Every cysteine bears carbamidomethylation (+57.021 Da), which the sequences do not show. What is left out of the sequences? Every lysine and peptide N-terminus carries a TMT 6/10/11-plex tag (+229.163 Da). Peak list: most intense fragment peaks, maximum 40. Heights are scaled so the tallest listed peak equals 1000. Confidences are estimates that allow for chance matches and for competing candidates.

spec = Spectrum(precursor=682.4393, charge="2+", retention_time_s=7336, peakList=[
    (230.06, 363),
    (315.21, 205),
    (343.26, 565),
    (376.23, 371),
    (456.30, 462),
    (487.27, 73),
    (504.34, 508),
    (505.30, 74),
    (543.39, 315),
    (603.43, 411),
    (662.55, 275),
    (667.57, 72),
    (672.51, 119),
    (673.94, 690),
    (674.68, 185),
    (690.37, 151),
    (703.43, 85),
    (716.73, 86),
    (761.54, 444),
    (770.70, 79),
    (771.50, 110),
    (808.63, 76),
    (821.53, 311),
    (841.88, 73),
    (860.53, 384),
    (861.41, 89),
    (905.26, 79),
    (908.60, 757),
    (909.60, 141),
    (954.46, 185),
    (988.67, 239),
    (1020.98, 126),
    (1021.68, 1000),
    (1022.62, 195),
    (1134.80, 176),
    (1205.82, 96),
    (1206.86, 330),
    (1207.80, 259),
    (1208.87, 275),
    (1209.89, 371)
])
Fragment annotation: 376.23 -> y1 | 504.34 -> y2 | 603.43 -> y3 | 821.53 -> y5 | 908.60 -> y6 | 1021.68 -> y7 | 343.26 -> b1 | 456.30 -> b2 | 543.39 -> b3 | 690.37 -> b4 | 761.54 -> b5 | 860.53 -> b6 | 988.67 -> b7 | 487.27 -> y2-NH3 | 672.51 -> b4-H2O | 315.21 -> a1 | 662.55 -> a4 | 505.30 -> y2 iso1 | 861.41 -> b6 iso1 | 909.60 -> y6 iso1 | 1022.62 -> y7 iso1
Candidate peptides:
1. IISFAVQK: very high, 99%
Monoisotopic mass: 1362.8641 Da; Error: -0.0 ppm; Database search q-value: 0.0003; From protein: Nesprin-1 (SYNE1, Q8NF91); Location: 6651-6658; Taxon: Homo sapiens

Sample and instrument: The specimen is from Homo sapiens. Cleavage enzyme: trypsin. The mass spectrometer used was Orbitrap Fusion, with CID as the fragmentation method. Expect fragment mass errors of up to 0.5 m/z.